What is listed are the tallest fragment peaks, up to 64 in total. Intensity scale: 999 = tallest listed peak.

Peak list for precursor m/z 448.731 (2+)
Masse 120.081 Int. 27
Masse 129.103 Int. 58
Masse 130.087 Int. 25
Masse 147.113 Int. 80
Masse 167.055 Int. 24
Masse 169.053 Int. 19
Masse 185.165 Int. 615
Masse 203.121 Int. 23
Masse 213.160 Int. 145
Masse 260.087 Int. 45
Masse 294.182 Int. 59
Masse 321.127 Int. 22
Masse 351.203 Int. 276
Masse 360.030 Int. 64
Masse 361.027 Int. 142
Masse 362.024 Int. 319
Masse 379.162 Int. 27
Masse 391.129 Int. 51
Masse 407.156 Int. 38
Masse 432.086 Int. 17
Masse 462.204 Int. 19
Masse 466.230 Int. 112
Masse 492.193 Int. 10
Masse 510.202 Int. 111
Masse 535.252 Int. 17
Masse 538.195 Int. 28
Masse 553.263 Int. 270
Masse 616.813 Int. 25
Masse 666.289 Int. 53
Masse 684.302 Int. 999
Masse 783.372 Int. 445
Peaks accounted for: y1 (147.113), y2 (294.182), y3 (351.203), y4 (466.230), y5 (553.263), y6 (684.302), y7 (783.372), b2 (213.160), y1-H2O (129.103), y1-NH3 (130.087), y5-H2O (535.252), y6-H2O (666.289), a2 (185.165), internal SDG (260.087), internal MSDG (391.129), internal SDGF (407.156), F immonium (120.081)
Rank 1: IVMSDGFK
Probability correct: 99%
Theoretical neutral mass: 895.4473 Da
Share of listed intensity explained: 80%
Bonds covered: 7 of 7
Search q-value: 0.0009
From protein: Nuclear RNA export factor 1 (LOC113495664, A0A7E5VQ76)
Protein positions: 161-168
Taxon: Trichoplusia ni

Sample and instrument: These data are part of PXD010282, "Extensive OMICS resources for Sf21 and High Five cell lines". Species in the dataset: Spodoptera frugiperda and Trichoplusia ni. Conditions of this sample: strain: High Five; material: cells; extract: tryptic peptides, high pH reversed-phase prefractionated; method: MaxQuant Andromeda peak list, HCD FTMS. Digestion was done with trypsin. The software merged each recognised isotope cluster into one peak at charge 1.